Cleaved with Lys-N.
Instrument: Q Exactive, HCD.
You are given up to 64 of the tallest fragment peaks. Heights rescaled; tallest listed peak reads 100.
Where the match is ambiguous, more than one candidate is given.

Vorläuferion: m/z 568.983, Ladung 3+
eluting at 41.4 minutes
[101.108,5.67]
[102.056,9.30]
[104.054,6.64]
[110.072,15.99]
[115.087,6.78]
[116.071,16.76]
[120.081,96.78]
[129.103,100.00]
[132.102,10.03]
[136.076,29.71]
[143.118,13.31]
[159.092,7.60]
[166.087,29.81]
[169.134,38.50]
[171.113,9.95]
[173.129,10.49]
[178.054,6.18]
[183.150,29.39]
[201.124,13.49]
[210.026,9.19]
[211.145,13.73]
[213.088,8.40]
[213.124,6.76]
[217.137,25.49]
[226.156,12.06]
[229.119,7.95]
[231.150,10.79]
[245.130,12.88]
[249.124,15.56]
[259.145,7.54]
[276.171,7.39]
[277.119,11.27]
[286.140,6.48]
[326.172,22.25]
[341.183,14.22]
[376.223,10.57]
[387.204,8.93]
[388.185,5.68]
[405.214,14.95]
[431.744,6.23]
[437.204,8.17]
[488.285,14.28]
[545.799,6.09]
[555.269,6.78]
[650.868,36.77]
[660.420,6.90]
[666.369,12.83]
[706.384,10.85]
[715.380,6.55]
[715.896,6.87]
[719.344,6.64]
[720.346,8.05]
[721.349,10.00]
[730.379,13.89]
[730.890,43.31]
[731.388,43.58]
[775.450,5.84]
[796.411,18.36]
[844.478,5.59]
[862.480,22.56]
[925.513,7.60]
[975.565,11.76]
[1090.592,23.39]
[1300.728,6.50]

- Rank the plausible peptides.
  KFEPIDISDRKPFI (prob. 0.99)

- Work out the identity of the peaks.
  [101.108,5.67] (a1+)
[102.056,9.30] (imm. E)
[104.054,6.64] (?)
[110.072,15.99] (?)
[115.087,6.78] (?)
[116.071,16.76] (?)
[120.081,96.78] (imm. F)
[129.103,100.00] (?)
[132.102,10.03] (y1+)
[136.076,29.71] (?)
[143.118,13.31] (?)
[159.092,7.60] (?)
[166.087,29.81] (?)
[169.134,38.50] (?)
[171.113,9.95] (?)
[173.129,10.49] (?)
[178.054,6.18] (?)
[183.150,29.39] (?)
[201.124,13.49] (?)
[210.026,9.19] (?)
[211.145,13.73] (?)
[213.088,8.40] (?)
[213.124,6.76] (?)
[217.137,25.49] (?)
[226.156,12.06] (?)
[229.119,7.95] (?)
[231.150,10.79] (?)
[245.130,12.88] (?)
[249.124,15.56] (?)
[259.145,7.54] (b2-NH3+)
[276.171,7.39] (b2+)
[277.119,11.27] (?)
[286.140,6.48] (?)
[326.172,22.25] (int(PID))
[341.183,14.22] (?)
[376.223,10.57] (y3+)
[387.204,8.93] (b3-H2O+)
[388.185,5.68] (b3-NH3+)
[405.214,14.95] (b3+)
[431.744,6.23] (y7++)
[437.204,8.17] (?)
[488.285,14.28] (y8++)
[545.799,6.09] (y9++)
[555.269,6.78] (?)
[650.868,36.77] (y11++)
[660.420,6.90] (y5+)
[666.369,12.83] (?)
[706.384,10.85] (y12-H2O++)
[715.380,6.55] (?)
[715.896,6.87] (?)
[719.344,6.64] (?)
[720.346,8.05] (?)
[721.349,10.00] (?)
[730.379,13.89] (b6+)
[730.890,43.31] (?)
[731.388,43.58] (?)
[775.450,5.84] (y6+)
[796.411,18.36] (?)
[844.478,5.59] (?)
[862.480,22.56] (y7+)
[925.513,7.60] (?)
[975.565,11.76] (y8+)
[1090.592,23.39] (y9+)
[1300.728,6.50] (y11+)

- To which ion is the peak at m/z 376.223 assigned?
  m/z 376.223 corresponds to y3+, i.e. the last 3 residues (PFI), charge 1+.

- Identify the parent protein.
  DEK-C domain-containing protein (BOX15_Mlig024736g3, A0A267FSD7), residues 434 to 447 (not unique: other genes encoding it, 3).

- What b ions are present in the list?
  b2, b3 and b6.

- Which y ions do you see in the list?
  y1, y3, y5, y6, y7, y8, y9 and y11.